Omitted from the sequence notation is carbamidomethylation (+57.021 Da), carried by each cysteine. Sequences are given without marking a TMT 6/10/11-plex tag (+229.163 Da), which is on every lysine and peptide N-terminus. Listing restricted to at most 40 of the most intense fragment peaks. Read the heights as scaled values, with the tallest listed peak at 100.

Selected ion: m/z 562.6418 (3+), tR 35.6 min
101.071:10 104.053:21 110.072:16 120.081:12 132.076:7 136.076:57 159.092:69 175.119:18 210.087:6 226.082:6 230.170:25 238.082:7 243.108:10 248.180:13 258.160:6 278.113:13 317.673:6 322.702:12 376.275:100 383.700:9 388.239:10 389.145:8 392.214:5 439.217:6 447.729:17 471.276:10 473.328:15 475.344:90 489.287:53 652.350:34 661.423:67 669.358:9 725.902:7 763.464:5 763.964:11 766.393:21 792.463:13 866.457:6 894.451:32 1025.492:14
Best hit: SATYNQMWVK
Estimated probability: 99%
Other contenders: none
Modifications: only the fixed ones | Error: +1.4 ppm | Matched intensity: 78% | From protein: (Fe-S)-binding protein (DQK91_09065, A0A6P1ZGE9) | Position in protein: 163-172 | Observed mass: 1684.904 Da
Fragment matches: 376.28 [y(1)]; 475.34 [y(2)]; 661.42 [y(3)]; 792.46 [y(4)]; 388.24 [b(2)]; 489.29 [b(3)]; 652.35 [b(4)]; 766.39 [b(5)]; 894.45 [b(6)]; 1025.49 [b(7)]; 322.70 [y(3)-NH3^2+]; 471.28 [b(3)-H2O]; 866.46 [a(6)]; 243.11 [int(NQ)]; 278.11 [int(YN)]; 101.07 [imm. Q]; 104.05 [imm. M]; 136.08 [imm. Y]; 159.09 [imm. W]; 230.17 [cleaved tag]

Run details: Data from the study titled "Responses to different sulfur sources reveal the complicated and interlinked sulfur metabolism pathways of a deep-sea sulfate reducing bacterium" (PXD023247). Sample: Oceanidesulfovibrio marinus. Sample details: run type: fraction series; strain: CS1; material: cells. Digestion: trypsin. Setup: Q Exactive Plus, HCD.